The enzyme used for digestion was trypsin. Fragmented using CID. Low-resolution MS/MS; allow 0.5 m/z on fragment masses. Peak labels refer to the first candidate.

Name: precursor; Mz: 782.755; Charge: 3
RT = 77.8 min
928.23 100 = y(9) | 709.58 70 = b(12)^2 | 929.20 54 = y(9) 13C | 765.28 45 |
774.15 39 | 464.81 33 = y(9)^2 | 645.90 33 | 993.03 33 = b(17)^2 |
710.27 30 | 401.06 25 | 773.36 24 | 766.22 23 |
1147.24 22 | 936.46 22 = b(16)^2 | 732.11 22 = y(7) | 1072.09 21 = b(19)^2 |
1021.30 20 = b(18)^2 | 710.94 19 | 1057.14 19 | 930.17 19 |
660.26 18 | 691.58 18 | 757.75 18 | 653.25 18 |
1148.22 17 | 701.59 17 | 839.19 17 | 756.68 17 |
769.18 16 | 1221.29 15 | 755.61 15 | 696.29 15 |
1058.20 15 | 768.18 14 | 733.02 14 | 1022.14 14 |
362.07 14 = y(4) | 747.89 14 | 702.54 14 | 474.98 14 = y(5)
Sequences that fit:
  VKDWTNVVIAYEPVWAIGTGK (fair, 80%)
  IKDWTNVVVAYEPVWAIGTGK (speculative, 10%)
The evidence is split between these peptides.
Precursor neutral mass: 2345.243 Da